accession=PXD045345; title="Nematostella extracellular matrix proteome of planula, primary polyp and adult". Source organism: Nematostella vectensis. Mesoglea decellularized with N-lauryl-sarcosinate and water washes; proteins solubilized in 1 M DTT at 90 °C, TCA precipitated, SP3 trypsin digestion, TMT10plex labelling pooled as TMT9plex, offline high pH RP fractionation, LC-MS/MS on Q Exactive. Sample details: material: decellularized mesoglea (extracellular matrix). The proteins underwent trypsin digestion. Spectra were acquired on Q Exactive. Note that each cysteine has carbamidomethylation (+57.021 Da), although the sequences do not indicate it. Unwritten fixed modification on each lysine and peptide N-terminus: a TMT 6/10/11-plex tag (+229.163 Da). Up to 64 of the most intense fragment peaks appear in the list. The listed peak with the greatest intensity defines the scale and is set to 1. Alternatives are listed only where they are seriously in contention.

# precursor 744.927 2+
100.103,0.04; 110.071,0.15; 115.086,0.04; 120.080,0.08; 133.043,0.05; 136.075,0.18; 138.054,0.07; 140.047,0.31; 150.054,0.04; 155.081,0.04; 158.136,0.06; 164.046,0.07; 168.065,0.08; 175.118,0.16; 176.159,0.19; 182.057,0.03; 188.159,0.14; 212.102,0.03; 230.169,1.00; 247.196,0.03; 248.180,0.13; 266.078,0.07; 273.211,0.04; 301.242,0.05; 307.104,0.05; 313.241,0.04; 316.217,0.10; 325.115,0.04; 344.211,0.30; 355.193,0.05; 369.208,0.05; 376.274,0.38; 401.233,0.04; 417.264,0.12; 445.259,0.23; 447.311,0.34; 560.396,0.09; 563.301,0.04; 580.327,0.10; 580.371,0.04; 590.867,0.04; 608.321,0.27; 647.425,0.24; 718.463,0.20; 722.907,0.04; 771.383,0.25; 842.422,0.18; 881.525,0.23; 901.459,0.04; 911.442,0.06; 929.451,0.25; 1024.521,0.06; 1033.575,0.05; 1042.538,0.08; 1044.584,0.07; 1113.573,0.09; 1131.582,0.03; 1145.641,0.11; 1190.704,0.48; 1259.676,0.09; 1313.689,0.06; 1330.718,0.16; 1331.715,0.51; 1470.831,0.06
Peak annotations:
136.075: imm. Y
230.169: intact tag
316.217: a1
344.211: b1
376.274: y1
417.264: a2
445.259: b2
447.311: y2
560.396: y3
580.327: a3
608.321: b3
647.425: y4
718.463: y5
771.383: b4
842.422: b5
881.525: y6
901.459: a6
911.442: b6-H2O
929.451: b6
1024.521: b7-H2O
1042.538: b7
1044.584: y7
1113.573: b8
1145.641: y8
Peptide matches:
  NTYYASIAK | 99%
Elemental formula: C63[13C]8H111N13[15N]2O19
Monoisotopic mass: 1487.8390 Da
Backbone bonds with an ion: 8 of 8
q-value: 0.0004